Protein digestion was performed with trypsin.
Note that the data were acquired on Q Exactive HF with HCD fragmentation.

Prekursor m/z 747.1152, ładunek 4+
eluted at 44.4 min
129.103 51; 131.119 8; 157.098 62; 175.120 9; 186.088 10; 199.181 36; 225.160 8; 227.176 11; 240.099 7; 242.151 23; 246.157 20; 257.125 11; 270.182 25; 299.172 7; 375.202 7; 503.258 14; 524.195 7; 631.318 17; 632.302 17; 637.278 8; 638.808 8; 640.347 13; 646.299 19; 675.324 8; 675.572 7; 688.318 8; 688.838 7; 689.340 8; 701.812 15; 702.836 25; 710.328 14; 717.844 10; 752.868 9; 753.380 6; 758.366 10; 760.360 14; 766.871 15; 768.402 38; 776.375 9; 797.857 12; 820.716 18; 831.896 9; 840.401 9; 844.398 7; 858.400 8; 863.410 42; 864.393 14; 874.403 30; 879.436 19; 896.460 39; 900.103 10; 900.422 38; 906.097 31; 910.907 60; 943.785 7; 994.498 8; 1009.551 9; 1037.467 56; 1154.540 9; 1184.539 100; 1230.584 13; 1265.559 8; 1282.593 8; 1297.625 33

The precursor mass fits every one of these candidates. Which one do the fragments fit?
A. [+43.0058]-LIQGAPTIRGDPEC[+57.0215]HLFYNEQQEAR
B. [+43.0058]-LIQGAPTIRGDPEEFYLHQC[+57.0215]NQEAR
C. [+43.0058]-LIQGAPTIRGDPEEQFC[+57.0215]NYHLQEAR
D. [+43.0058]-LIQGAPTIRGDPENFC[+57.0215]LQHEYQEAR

Option A: [+43.0058]-LIQGAPTIRGDPEC[+57.0215]HLFYNEQQEAR.

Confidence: strong
Explained peaks: 129.103 = a1, 157.098 = b1, 175.120 = y1, 186.088 = QG internal, 242.151 = IQ internal, 246.157 = y2, 257.125 = QQ internal, 270.182 = b2, 299.172 = IQG internal, 375.202 = y3, 503.258 = y4, 524.195 = PEC[+57.0215]H internal, 631.318 = y5, 637.278 = PEC[+57.0215]HL internal, 640.347 = PTIRGD internal, 717.844 = y11^2, 760.360 = y6, 797.857 = y12^2, 820.716 = y20^3, 844.398 = y21^3, 863.410 = y22^3, 874.403 = y7, 906.097 = y23^3, 910.907 = y14^2, 943.785 = y24^3, 1037.467 = y8, 1184.539 = y9, 1230.584 = y20^2, 1297.625 = y10